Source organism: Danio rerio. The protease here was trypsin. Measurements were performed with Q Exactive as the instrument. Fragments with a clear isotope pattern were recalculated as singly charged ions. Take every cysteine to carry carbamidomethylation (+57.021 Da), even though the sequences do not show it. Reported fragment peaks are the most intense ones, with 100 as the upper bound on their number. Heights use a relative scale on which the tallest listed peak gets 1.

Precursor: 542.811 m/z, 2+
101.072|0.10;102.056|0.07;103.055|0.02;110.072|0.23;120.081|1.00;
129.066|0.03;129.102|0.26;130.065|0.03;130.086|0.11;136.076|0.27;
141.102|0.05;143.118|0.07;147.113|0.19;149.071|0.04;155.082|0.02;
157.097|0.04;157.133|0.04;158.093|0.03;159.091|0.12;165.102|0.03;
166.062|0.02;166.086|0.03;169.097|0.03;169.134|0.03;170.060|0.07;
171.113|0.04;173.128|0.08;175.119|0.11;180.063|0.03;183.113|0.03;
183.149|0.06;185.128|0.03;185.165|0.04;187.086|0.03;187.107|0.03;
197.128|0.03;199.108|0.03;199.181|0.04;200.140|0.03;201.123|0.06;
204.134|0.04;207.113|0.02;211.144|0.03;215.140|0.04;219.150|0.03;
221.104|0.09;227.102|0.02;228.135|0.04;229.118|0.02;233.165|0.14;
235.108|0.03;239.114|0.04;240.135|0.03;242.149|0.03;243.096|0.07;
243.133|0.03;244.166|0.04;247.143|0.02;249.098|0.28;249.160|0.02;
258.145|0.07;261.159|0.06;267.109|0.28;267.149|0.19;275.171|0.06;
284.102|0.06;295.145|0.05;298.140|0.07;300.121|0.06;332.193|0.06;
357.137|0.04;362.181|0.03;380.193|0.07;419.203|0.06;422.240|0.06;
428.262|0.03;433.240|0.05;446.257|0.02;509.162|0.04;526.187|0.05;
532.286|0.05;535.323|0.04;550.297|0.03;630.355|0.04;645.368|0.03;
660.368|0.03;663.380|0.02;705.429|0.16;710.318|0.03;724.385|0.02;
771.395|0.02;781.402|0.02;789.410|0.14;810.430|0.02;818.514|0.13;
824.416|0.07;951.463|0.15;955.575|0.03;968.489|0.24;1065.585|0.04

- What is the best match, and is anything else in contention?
  EHIGLLFQK (confidence 0.99)

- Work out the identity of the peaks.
  immonium F = 120.081, b2-H2O = 249.098, b2 = 267.109, y1-H2O = 129.102, immonium H = 110.072, y1 = 147.113, y6 = 705.429, int(LF-CO) = 233.165, y7 = 818.514, y1-NH3 = 130.086, immonium Q = 101.072, int(IG-CO) = 143.118, a1 = 102.056, y2-NH3 = 258.145, b3 = 380.193, b4-H2O = 419.203, y3 = 422.240, y2 = 275.171, int(LF) = 261.159, b6(2+) = 332.193, b5-H2O = 532.286, int(IG) = 171.113, y4 = 535.323, a2 = 239.114, y8 = 955.575, b3-H2O = 362.181, b5 = 550.297, b6-H2O = 645.368, b6 = 663.380

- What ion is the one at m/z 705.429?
  The peak at m/z 705.429 comes from y6, that is, the last 6 residues (GLLFQK), charge 1+.